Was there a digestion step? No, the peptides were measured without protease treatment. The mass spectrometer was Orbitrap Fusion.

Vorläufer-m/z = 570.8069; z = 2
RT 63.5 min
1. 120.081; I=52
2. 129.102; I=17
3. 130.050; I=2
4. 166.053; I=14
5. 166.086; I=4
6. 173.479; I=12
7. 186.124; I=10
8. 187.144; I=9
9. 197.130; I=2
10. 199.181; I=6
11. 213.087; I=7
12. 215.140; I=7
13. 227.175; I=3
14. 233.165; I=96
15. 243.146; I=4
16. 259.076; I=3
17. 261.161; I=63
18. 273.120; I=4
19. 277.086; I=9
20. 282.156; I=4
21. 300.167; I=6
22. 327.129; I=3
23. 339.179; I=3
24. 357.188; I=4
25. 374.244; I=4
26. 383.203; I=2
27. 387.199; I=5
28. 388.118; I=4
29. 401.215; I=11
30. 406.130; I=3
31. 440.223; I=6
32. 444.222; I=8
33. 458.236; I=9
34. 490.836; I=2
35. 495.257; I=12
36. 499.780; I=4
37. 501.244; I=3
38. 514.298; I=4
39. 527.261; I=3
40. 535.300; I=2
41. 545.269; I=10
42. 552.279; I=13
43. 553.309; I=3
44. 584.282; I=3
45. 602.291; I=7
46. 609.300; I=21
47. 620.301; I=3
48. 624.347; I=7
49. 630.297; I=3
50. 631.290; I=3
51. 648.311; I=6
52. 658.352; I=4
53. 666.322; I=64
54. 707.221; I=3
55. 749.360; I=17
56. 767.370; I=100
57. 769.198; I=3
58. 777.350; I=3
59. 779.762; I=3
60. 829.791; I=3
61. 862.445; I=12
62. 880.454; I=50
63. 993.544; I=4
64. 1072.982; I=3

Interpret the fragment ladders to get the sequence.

The precursor has m/z 570.8069 and charge 2+, which gives a neutral mass of 1139.599 Da.

The y series is read from the C-terminus and starts from water plus a proton (19.018):
y1 166.086: +147.068 = F
y ion 495.257: +329.171 = a gap that this step does not resolve
y ion 552.279: +57.022 = G
y ion 609.300: +57.021 = G
y ion 666.322: +57.022 = G
y ion 767.370: +101.048 = T
y ion 880.454: +113.084 = L/I
y ion 993.544: +113.090 = L/I
Last y -> MH+ (whole peptide): 147.06 = F

b-ion series, N-terminus onward, starting at 1.007 (a proton):
b2 261.161: +260.154 = possibly F + L/I
b3 374.244: +113.083 = L/I

Sequence with mass gaps: FLLTGGG[329.171 Da]F. Each L may be isoleucine.

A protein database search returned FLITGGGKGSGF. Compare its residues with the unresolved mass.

329.171 = KGSG (calculated 329.170)
Peptide mass: 1139.598 Da (calculated).

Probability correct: 99%
Fragment ions:
- 120.081: immonium F
- 166.086: y1
- 186.124: int. GK
- 187.144: int. IT-CO
- 197.130: int. IT-H2O
- 199.181: int. LI-CO
- 215.140: int. IT
- 227.175: int. LI
- 233.165: a2
- 243.146: int. GGK
- 261.161: b2
- 273.120: int. TGGG
- 300.167: int. GGGK
- 374.244: b3
- 495.257: y5
- 514.298: b5-H2O
- 552.279: y6
- 609.300: y7
- 648.311: y8-H2O
- 666.322: y8
- 749.360: y9-H2O
- 767.370: y9
- 862.445: y10-H2O
- 880.454: y10
- 993.544: y11